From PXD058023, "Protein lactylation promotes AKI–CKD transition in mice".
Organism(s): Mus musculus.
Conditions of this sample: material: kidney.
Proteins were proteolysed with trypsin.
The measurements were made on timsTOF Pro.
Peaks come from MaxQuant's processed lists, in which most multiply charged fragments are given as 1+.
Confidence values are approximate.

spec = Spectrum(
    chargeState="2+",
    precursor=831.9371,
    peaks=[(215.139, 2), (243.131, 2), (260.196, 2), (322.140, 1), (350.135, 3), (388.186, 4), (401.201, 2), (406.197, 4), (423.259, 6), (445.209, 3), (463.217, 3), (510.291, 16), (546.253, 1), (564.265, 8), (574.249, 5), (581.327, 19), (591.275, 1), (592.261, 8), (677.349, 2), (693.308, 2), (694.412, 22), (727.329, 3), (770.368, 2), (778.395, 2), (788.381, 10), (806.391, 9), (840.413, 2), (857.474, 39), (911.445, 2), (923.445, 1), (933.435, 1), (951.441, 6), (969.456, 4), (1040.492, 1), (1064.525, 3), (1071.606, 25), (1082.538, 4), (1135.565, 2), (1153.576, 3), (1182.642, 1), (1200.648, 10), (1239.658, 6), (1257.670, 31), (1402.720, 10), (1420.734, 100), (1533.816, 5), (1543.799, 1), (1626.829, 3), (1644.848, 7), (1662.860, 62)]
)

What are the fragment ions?
215.139 is a2 | 243.131 is b2 | 260.196 is y2 | 322.140 is int ASY | 350.135 is int YGE | 388.186 is b3-H2O | 401.201 is int GEK(hib) | 406.197 is b3 | 423.259 is y3 | 445.209 is b4-H2O | 463.217 is b4 | 510.291 is y4 | 564.265 is a5 | 574.249 is b5-H2O | 581.327 is y5 | 592.261 is b5 | 694.412 is y6 | 778.395 is a6 | 788.381 is b6-H2O | 806.391 is b6 | 857.474 is y7 | 951.441 is b7-H2O | 969.456 is b7 | 1064.525 is b8-H2O | 1071.606 is y8 | 1082.538 is b8 | 1135.565 is b9-H2O | 1153.576 is b9 | 1182.642 is y9-H2O | 1200.648 is y9 | 1239.658 is y10-H2O | 1257.670 is y10 | 1402.720 is y11-H2O | 1420.734 is y11 | 1533.816 is y12 | 1662.860 is precursor

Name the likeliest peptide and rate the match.
EIYGEK(hib)YLASYLK [90%]

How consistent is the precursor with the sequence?
The mass error is +2.6 ppm, as the calculated m/z is 831.9349.

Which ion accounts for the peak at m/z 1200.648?
m/z 1200.648 = y9; the last 9 residues (EKYLASYLK), charge 1+.

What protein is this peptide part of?
Retinol dehydrogenase 16 (Rdh16, O54909), residues 236 to 248; it is shared, with other genes numbering 3.